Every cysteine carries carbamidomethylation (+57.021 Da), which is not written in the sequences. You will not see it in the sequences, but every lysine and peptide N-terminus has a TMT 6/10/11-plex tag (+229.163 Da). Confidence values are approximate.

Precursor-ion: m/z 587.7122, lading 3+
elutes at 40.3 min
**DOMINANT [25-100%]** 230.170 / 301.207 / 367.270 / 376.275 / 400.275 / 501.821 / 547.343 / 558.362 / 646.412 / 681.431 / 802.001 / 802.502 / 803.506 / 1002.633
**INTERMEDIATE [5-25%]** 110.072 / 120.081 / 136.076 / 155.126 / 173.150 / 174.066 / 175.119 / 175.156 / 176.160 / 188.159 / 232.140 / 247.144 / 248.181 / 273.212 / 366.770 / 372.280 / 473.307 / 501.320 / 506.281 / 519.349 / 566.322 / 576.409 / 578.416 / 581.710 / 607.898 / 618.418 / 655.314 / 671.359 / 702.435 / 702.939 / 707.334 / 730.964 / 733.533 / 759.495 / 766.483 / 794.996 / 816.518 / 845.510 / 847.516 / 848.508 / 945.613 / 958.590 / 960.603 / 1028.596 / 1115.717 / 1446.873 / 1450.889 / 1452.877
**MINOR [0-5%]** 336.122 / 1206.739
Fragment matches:
376.275  y1
733.533  y2
367.270  y2^2
945.613  y4
473.307  y4^2
1002.633  y5
501.821  y5^2
1115.717  y6
558.362  y6^2
607.898  y7^2
681.431  y8^2
730.964  y9^2
301.207  b1
400.275  b2
547.343  b3
646.412  b4
759.495  b5
816.518  b6
1028.596  b8
273.212  a1
372.280  a2
519.349  a3
618.418  a4
581.710  parent-18^3
247.144  int VF
120.081  imm(F)
230.170  whole tag
Leading candidate: AVFVIGPDKK
Estimated probability: 99%
Formula: C75[13C]12H144N15[15N]3O19 | Monoisotopic mass: 1760.1169 Da | Matched intensity: 64% | Bond coverage: 8 of 9 | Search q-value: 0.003 | From protein: 1-Cys peroxiredoxin (PRX6, C5H3W2) | Position in protein: 128-137 | Measured neutral mass: 1760.115 Da | Order taken from the database: P7-D8

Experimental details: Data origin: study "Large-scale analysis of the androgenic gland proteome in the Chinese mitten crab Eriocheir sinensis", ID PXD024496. The biological material was derived from Eriocheir sinensis. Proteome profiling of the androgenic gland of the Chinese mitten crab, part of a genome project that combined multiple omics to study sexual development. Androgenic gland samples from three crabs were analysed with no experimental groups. Sample details: material: androgenic gland. The proteins were cleaved with trypsin. The fragmentation method was HCD, and the measurements were made on Q Exactive HF.